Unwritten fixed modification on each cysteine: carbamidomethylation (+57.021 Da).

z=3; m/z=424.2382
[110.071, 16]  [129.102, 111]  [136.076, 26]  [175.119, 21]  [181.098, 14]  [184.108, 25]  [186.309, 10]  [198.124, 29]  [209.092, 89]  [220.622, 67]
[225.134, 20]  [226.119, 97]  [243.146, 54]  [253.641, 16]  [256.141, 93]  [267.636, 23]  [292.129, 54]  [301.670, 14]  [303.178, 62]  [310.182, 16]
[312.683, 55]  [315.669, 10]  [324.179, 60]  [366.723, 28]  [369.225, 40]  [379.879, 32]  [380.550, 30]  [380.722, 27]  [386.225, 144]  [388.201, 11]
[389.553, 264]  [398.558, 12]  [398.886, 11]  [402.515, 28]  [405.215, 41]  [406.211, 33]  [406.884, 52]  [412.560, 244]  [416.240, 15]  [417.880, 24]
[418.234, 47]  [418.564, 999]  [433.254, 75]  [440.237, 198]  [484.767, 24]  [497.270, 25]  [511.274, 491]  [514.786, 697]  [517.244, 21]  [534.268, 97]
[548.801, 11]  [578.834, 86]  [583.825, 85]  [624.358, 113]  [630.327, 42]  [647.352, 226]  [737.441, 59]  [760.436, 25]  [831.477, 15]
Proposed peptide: NKYQLIAHQR
Confidence in the match: 0.99
Modifications: none
Chemical formula: C56H91N19O15
Mass error: -1.1 ppm
Matched intensity: 78%
Backbone bonds with an ion: 9 of 9
Precursor neutral mass: 1269.693 Da
Order not shown by the fragments: none
Identified fragments:
[110.071, 16](Imm-H)  [129.102, 111](unknown)  [136.076, 26](Imm-Y)  [175.119, 21](y1)  [181.098, 14](unknown)  [184.108, 25](unknown)  [186.309, 10](unknown)  [198.124, 29](unknown)  [209.092, 89](unknown)  [220.622, 67](y3^2+)
[225.134, 20](b2-18)  [226.119, 97](b2-17)  [243.146, 54](b2)  [253.641, 16](unknown)  [256.141, 93](y4^2+)  [267.636, 23](b4^2+)  [292.129, 54](internal YQ)  [301.670, 14](unknown)  [303.178, 62](y2)  [310.182, 16](unknown)
[312.683, 55](y5^2+)  [315.669, 10](b5-17^2+)  [324.179, 60](b5^2+)  [366.723, 28](unknown)  [369.225, 40](y6^2+)  [379.879, 32](unknown)  [380.550, 30](unknown)  [380.722, 27](b6^2+)  [386.225, 144](y9^3+)  [388.201, 11](b3-18)
[389.553, 264](unknown)  [398.558, 12](unknown)  [398.886, 11](unknown)  [402.515, 28](unknown)  [405.215, 41](internal YQL)  [406.211, 33](b3)  [406.884, 52](unknown)  [412.560, 244](unknown)  [416.240, 15](b7^2+)  [417.880, 24](unknown)
[418.234, 47](precursor-18^3+)  [418.564, 999](precursor-17^3+)  [433.254, 75](y7^2+)  [440.237, 198](y3)  [484.767, 24](b8^2+)  [497.270, 25](unknown)  [511.274, 491](y4)  [514.786, 697](y8^2+)  [517.244, 21](b4-17)  [534.268, 97](b4)
[548.801, 11](b9^2+)  [578.834, 86](y9^2+)  [583.825, 85](unknown)  [624.358, 113](y5)  [630.327, 42](b5-17)  [647.352, 226](b5)  [737.441, 59](y6)  [760.436, 25](b6)  [831.477, 15](b7)

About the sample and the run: The sample: run type: standard. Fragmentation technique: HCD. Material: synthetic peptides.